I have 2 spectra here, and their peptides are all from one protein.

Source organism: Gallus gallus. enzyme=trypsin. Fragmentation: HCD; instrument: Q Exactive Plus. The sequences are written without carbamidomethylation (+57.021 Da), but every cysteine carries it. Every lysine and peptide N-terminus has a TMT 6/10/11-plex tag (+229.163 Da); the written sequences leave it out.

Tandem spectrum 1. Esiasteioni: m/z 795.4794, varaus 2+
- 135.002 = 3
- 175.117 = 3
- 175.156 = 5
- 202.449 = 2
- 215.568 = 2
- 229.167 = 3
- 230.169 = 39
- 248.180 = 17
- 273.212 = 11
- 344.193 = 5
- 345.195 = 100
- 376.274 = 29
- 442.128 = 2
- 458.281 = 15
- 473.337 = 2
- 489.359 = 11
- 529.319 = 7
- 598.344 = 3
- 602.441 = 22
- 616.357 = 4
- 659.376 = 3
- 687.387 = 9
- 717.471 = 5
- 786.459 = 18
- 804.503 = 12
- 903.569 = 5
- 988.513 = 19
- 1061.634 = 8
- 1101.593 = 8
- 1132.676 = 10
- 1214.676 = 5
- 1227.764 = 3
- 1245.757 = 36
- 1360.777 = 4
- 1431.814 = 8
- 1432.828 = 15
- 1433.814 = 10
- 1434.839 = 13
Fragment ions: {"376.274": "y1", "489.359": "y2", "602.441": "y3", "717.471": "y4", "804.503": "y5", "903.569": "y6", "1061.634": "y8", "1132.676": "y9", "1245.757": "y10", "345.195": "b1", "458.281": "b2", "529.319": "b3", "616.357": "b4", "687.387": "b5", "786.459": "b6", "988.513": "b8", "1101.593": "b9", "1214.676": "b10", "1227.764": "y10-H2O", "598.344": "b4-H2O", "230.169": "cleaved tag"}
Candidate sequences:
#1 N(deam)LASAVSDLLK | confident, 99%

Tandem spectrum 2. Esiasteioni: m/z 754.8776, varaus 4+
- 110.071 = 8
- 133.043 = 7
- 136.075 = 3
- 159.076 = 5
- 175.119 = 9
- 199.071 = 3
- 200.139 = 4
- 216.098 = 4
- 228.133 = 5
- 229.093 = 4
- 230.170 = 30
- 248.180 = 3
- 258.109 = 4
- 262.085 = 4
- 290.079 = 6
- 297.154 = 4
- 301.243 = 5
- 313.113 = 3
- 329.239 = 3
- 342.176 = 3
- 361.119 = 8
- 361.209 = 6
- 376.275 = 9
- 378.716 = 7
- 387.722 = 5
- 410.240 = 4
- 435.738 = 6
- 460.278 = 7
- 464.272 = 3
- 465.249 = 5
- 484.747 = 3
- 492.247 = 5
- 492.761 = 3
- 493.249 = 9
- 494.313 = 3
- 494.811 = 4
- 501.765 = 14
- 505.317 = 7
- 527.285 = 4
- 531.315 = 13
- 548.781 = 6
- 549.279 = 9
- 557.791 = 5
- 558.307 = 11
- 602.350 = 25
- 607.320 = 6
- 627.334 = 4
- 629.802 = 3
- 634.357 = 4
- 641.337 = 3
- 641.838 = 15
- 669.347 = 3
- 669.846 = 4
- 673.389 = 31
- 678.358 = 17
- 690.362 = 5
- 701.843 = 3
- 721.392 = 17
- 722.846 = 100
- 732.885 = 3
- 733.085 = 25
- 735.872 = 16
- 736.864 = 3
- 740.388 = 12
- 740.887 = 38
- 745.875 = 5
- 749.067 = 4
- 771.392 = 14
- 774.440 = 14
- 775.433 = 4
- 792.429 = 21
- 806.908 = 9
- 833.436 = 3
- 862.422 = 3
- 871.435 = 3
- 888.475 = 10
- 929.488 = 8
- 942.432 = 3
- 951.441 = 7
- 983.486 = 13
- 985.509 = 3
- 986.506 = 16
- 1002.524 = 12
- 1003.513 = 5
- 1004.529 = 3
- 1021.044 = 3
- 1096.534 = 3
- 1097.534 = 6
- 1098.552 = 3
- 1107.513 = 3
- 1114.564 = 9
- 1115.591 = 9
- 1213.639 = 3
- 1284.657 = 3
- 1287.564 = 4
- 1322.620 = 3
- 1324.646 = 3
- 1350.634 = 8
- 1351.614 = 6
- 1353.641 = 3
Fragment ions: {"376.275": "y1", "505.317": "y2", "634.357": "y3", "721.392": "y4", "792.429": "y5", "929.488": "y6", "465.249": "y6++", "986.506": "y7", "1114.564": "y8", "557.791": "y8++", "1213.639": "y9", "607.320": "y9++", "1284.657": "y10", "678.358": "y11++", "735.872": "y12++", "771.392": "y13++", "806.908": "y14++", "871.435": "y15++", "951.441": "y16++", "361.209": "b1", "460.278": "b2", "531.315": "b3", "602.350": "b4", "673.389": "b5", "774.440": "b6", "888.475": "b7", "1002.524": "b8", "1115.591": "b9", "484.747": "y7-H2O++", "1097.534": "y8-NH3", "548.781": "y8-H2O++", "549.279": "y8-NH3++", "669.347": "y11-H2O++", "669.846": "y11-NH3++", "862.422": "y15-H2O++", "942.432": "y16-H2O++", "985.509": "b8-NH3", "159.076": "internal AS", "200.139": "internal NL-CO", "216.098": "internal TN", "228.133": "internal NL", "229.093": "internal NN", "258.109": "internal AAN(deam)", "262.085": "internal CE-CO", "290.079": "internal CE", "342.176": "internal NNL", "361.119": "internal CEA", "110.071": "immonium H", "133.043": "immonium C(cam)", "230.170": "cleaved tag"}
Candidate sequences:
#1 MVAAATNNLCEAAN(deam)AAVQGHASEEK | confident, 98%

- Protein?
  Talin-1 (TLN1, P54939).